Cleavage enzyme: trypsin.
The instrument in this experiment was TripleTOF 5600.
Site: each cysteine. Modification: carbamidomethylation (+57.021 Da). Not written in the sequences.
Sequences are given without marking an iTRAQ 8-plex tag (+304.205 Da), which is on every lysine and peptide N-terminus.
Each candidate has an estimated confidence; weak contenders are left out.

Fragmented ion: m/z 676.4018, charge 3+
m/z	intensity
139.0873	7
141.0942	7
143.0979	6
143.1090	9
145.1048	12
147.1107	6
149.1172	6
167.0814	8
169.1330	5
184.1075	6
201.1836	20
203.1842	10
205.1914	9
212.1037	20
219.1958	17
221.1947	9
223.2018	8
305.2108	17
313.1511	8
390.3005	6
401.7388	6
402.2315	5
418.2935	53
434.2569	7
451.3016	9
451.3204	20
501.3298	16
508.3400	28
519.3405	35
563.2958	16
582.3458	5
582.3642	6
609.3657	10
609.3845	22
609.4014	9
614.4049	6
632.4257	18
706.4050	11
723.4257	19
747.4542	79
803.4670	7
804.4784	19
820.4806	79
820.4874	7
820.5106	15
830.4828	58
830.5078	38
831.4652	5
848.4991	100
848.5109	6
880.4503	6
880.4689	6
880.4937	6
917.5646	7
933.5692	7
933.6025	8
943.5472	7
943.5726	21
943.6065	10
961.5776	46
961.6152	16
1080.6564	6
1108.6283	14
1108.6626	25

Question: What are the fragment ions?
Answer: 451.3204 [y1 +K]; 508.3400 [y2 +G]; 609.3845 [y3 +T]; 723.4257 [y4 +N]; 820.4806 [y5 +P]; 418.2935 [b1 +L]; 519.3405 [b2 +T]; 632.4257 [b3 +L]; 747.4542 [b4 +D]; 848.4991 [b5 +T]; 961.5776 [b6 +I]; 1108.6626 [b7 +F]; 706.4050 [y4-NH3]; 803.4670 [y5-NH3]; 401.7388 [y5-H2O 2+]; 402.2315 [y5-NH3 2+]; 501.3298 [b2-H2O]; 830.4828 [b5-H2O]; 943.5726 [b6-H2O]; 390.3005 [a1]; 1080.6564 [a7]; 184.1075 [int PN-CO]; 212.1037 [int PN]; 313.1511 [int PNT]; 305.2108 [cleaved tag]

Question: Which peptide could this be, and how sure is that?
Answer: LTLDTIFVPNTGK 0.99

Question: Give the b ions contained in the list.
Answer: b1, b2, b3, b4, b5, b6 and b7.

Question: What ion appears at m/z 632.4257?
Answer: It is b3 at m/z 632.4257: the first 3 residues (LTL), charge 1+.

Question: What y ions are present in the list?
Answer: y1, y2, y3, y4 and y5.

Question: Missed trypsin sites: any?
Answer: Count: 0.